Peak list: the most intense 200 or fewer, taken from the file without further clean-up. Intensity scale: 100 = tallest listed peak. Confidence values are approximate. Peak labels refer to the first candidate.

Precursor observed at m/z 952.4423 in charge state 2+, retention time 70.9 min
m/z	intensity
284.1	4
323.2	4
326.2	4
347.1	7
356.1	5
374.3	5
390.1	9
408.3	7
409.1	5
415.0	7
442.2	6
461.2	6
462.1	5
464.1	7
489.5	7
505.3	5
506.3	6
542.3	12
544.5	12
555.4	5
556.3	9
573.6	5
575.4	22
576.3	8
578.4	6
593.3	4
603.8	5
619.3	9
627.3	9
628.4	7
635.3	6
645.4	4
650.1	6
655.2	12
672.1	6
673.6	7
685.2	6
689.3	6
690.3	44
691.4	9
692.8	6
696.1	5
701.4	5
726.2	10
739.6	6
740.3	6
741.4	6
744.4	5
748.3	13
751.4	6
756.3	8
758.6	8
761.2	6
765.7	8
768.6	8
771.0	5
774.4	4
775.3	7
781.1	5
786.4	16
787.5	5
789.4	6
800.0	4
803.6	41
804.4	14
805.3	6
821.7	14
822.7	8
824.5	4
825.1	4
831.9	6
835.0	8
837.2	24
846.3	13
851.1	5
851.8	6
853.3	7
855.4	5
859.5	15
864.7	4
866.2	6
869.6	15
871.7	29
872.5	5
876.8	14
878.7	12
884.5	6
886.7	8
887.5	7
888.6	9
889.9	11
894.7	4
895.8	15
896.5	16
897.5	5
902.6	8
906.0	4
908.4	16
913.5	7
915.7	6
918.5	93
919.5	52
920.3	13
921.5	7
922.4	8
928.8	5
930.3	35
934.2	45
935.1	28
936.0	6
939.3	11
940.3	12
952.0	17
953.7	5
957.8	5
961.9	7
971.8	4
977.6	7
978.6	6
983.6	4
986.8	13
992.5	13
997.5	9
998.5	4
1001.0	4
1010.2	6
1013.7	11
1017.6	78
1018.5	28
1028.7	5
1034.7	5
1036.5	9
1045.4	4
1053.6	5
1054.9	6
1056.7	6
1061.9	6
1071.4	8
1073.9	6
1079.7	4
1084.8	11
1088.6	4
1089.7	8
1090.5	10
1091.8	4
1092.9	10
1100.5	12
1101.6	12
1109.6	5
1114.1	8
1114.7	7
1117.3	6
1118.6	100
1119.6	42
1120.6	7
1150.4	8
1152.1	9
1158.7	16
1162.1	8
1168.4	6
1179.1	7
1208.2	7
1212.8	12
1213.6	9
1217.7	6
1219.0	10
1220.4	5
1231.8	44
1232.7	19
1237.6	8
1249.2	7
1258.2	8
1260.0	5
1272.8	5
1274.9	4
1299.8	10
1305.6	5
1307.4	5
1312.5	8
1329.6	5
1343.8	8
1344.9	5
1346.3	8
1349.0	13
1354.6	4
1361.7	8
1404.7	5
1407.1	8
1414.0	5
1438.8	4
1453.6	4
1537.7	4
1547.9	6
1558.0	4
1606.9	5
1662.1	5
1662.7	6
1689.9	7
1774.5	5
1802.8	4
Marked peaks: 575.4 (y5); 576.3 (y5 isotope); 645.4 (a6); 690.3 (y6); 691.4 (y6 isotope); 786.4 (b7); 787.5 (b7 isotope); 803.6 (y7); 859.5 (a8); 869.6 (b8-H2O); 918.5 (y8); 919.5 (y8 isotope); 1017.6 (y9); 1018.5 (y9 isotope); 1118.6 (y10); 1119.6 (y10 isotope); 1231.8 (y11); 1232.7 (y11 isotope)
Top candidate: IEN[+0.9840]GEEITVDLDLDDGR (90%)
Monoisotopic mass: 1902.8694 Da; Precursor mass error: +0.3 ppm; Cleavages seen: 7 of 16; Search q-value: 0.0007; Precursor neutral mass: 1902.870 Da; Stretches of unproven order: I1-E6, L13-R17

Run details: Proteolysis was carried out with trypsin. Fragmentation: CID. Fragment m/z values are accurate only to about 0.5.